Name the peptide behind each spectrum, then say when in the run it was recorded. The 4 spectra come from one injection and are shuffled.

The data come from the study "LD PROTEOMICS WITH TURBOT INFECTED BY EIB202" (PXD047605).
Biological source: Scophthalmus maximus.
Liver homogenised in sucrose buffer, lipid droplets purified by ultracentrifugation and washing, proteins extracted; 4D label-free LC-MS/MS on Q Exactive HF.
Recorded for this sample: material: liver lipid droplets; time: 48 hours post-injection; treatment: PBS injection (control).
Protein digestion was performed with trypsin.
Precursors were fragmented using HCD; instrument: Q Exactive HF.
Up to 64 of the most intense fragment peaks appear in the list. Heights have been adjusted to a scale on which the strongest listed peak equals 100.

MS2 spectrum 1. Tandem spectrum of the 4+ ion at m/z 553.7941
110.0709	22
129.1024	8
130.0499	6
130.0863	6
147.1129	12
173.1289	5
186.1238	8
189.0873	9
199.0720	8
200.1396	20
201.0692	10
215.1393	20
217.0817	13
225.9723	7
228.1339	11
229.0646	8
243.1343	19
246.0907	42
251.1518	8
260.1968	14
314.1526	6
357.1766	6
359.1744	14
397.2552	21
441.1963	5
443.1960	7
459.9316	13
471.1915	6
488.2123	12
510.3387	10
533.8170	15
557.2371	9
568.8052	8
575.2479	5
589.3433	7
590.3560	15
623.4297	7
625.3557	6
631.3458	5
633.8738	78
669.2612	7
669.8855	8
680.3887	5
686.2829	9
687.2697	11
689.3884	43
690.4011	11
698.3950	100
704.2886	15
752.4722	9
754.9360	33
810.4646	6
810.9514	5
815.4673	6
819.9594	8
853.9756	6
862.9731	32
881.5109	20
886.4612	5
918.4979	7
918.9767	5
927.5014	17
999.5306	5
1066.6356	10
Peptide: MNLESEIESLK(cam)EELIHLK [90%]
Matched peaks: 698.3950 is y11++ | 633.8738 is y10++ | 689.3884 is y11-H2O++ | 246.0907 is b2+ | 754.9360 is y12++ | 862.9731 is y14++ | 110.0709 is imm. H | 397.2552 is y3+ | 881.5109 is y7+ | 215.1393 is LE-CO internal | 200.1396 is NL-CO internal | 243.1343 is LE internal | 927.5014 is y15++ | 590.3560 is y9++ | 533.8170 is y8++ | 704.2886 is b6+ | 359.1744 is b3+ | 260.1968 is y2+ | 217.0817 is ES internal | 488.2123 is b4+ | 147.1129 is y1+ | 228.1339 is NL internal | 687.2697 is b6-NH3+ | 1066.6356 is y8+ | 510.3387 is y4+ | 557.2371 is b5-H2O+ | 686.2829 is b6-H2O+ | 189.0873 is ES-CO internal | 752.4722 is y6+ | 129.1024 is y1-H2O+ | 199.0720 is ES-H2O internal | 251.1518 is IH internal | 229.0646 is b2-NH3+ | 623.4297 is y5+ | 918.4979 is y15-H2O++ | 625.3557 is y10-NH3++ | 471.1915 is b4-NH3+ | 853.9756 is y14-H2O++ | 357.1766 is NLE internal | 130.0863 is y1-NH3+ | 810.9514 is y13-NH3++ | 575.2479 is b5+ | 918.9767 is y15-NH3++
Retention time: 77.3 min

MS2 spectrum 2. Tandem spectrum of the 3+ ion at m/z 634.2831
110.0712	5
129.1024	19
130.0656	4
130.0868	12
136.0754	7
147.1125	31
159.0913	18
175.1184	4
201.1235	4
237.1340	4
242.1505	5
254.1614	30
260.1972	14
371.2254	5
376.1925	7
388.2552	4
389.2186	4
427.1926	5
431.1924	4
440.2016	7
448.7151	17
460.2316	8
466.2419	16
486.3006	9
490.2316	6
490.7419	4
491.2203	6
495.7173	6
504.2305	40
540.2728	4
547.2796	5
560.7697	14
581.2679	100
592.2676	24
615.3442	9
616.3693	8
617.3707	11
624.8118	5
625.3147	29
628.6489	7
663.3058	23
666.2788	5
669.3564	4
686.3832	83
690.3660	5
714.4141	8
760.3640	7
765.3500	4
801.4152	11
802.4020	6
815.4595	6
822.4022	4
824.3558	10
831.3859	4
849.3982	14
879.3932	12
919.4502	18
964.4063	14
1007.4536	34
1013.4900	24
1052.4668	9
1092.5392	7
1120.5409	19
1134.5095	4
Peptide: EHN(deam)GQVTGIDWATDSNR [90%]
Matched peaks: 592.2676 is y5+ | 663.3058 is y6+ | 159.0913 is imm. W | 849.3982 is y7+ | 964.4063 is y8+ | 824.3558 is b8+ | 1052.4668 is b10+ | 760.3640 is y14++ | 376.1925 is y3+ | 491.2203 is y4+ | 110.0712 is imm. H | 666.2788 is b6+ | 175.1184 is y1+ | 831.3859 is y7-H2O+ | 1134.5095 is y10+
Retention time: 26.3 min

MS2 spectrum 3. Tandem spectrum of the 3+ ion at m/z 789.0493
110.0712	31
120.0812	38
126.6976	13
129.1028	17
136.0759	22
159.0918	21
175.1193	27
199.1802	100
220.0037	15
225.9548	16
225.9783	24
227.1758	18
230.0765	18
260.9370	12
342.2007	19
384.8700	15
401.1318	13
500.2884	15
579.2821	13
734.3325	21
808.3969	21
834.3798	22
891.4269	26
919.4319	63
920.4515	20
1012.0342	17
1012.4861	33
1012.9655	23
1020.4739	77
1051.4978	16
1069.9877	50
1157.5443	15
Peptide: LIDWGLAEFYHPN(deam)QEYNVR [95%]
Matched peaks: 199.1802 is a2+ | 1020.4739 is y8+ | 919.4319 is y15++ | 1069.9877 is y17++ | 120.0812 is imm. F | 1012.4861 is y16++ | 110.0712 is imm. H | 175.1193 is y1+ | 136.0759 is imm. Y | 834.3798 is y13++ | 808.3969 is y6+ | 159.0918 is imm. W | 734.3325 is y11++ | 342.2007 is b3+ | 227.1758 is b2+ | 1157.5443 is y9+
Retention time: 66.3 min

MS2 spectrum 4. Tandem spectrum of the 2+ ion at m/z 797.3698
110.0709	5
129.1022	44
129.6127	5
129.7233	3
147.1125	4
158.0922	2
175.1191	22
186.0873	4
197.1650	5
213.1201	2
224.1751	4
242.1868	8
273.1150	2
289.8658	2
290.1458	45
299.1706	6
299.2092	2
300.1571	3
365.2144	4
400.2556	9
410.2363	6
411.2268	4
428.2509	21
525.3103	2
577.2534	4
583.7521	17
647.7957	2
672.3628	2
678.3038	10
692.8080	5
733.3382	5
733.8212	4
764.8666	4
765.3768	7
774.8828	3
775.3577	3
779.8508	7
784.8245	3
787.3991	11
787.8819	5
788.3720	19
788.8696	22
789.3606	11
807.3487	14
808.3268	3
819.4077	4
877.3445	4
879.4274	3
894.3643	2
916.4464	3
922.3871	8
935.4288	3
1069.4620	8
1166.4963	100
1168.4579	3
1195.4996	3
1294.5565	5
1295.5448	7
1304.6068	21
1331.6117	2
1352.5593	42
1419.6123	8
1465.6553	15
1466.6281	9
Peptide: KLGEPFDETTADDR [99%]
Matched peaks: 1166.4963 is y10+ | 290.1458 is y2+ | 1352.5593 is y12+ | 788.8696 is parent-NH3++ | 175.1191 is y1+ | 428.2509 is b4+ | 1304.6068 is b12+ | 788.3720 is parent-H2O++ | 583.7521 is y10++ | 1465.6553 is y13+ | 807.3487 is y7+ | 787.3991 is b7+ | 678.3038 is y6+ | 400.2556 is a4+ | 242.1868 is b2+ | 1069.4620 is y9+ | 922.3871 is y8+ | 1419.6123 is b13+ | 1295.5448 is y11+ | 410.2363 is b4-H2O+ | 733.3382 is y13++ | 577.2534 is y5+ | 411.2268 is b4-NH3+ | 224.1751 is b2-H2O+ | 300.1571 is LGE internal | 916.4464 is b8+ | 158.0922 is y1-NH3+ | 525.3103 is b5+ | 672.3628 is b6+ | 273.1150 is y2-NH3+ | 299.2092 is b3+
Retention time: 17.8 min